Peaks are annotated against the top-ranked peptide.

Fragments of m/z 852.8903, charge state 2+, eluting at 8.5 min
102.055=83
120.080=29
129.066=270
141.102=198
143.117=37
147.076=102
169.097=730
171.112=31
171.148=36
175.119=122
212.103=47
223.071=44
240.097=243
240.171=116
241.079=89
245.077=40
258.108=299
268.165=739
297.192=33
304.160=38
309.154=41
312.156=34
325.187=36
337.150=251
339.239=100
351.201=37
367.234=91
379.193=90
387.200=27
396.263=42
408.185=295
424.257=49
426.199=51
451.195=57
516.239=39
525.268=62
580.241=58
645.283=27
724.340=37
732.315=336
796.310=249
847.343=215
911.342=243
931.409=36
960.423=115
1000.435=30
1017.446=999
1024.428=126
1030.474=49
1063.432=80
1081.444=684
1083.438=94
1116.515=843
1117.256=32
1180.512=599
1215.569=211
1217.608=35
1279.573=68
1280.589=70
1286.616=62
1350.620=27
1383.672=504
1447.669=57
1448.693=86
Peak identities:
1017.446: y9-CH4SO
1116.515: y10-CH4SO
268.165: int(PAV)
1081.444: y9
1180.512: y10
1383.672: y13-CH4SO
732.315: y6-CH4SO
258.108: b2
408.185: b4-H2O
337.150: b3-H2O
796.310: y6
240.097: b2-H2O
911.342: y7
847.343: y7-CH4SO
1024.428: y8
175.119: y1
960.423: y8-CH4SO
367.234: int(PAVV)
241.079: b2-NH3
102.055: a1
1063.432: y9-H2O
1279.573: y11
1286.616: y12-CH4SO
525.268: b5
580.241: y4
451.195: y3
1447.669: y13
426.199: b4
424.257: int(PAVVG)
516.239: y4-CH4SO
304.160: y2
724.340: y13^2+
645.283: y5-CH4SO
387.200: y3-CH4SO
1350.620: y12
Peptide call: EQPAVVGLDSEEM(+15.99)ER
Certainty: 99%
Modifications: oxidation on M13 | Chemical formula: C69H113N19O29S | Explained intensity: 74% | Bond coverage: 12 of 14 | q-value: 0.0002 | Neutral mass: 1703.766 Da | Residues whose order the peaks leave open: E1-Q2, S10-E11

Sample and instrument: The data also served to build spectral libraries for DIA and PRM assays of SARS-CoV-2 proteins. The peptides result from digestion with trypsin. Measured on Orbitrap Fusion Lumos.